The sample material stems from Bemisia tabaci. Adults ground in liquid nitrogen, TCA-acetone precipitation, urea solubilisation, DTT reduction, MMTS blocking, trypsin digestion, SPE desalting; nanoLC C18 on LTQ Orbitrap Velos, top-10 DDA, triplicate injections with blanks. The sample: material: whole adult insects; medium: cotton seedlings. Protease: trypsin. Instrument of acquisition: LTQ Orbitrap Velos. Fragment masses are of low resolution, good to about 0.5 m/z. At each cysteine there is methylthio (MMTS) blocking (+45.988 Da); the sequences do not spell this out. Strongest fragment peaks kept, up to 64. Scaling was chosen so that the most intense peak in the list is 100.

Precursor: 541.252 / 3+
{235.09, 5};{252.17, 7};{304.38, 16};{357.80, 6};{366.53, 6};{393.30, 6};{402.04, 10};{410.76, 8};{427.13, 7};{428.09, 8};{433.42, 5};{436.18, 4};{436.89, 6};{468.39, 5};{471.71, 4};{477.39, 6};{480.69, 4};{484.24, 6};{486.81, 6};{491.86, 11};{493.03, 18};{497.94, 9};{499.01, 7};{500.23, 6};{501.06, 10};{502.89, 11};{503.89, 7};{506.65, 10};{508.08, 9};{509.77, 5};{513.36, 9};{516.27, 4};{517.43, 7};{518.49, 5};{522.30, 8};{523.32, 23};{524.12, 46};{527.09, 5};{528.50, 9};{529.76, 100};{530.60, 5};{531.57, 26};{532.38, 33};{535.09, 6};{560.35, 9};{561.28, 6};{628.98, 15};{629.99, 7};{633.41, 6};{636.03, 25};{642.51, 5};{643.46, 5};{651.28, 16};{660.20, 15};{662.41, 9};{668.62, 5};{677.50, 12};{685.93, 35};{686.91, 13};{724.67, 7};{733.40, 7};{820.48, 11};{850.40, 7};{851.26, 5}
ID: NHNHNNASATKEER - 99%
Formula: C63H100N26O25
Monoisotopic mass: 1620.7353 Da
Backbone bonds with an ion: 8 of 13
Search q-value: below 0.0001
Organism: Bemisia tabaci
Neutral mass: 1620.734 Da
Residues whose order the peaks leave open: N1-H2, N5-A7, K11-E12, E13-R14
Fragment assignments:
235.09: b2-NH3
304.38: y2
402.04: b7 2+ or y7-H2O 2+
410.76: y7 2+
522.30: b10-H2O 2+
531.57: b10 2+
560.35: y10 2+
628.98: y11 2+
660.20: b12 2+
662.41: y5
685.93: y12 2+
733.40: y6
820.48: y7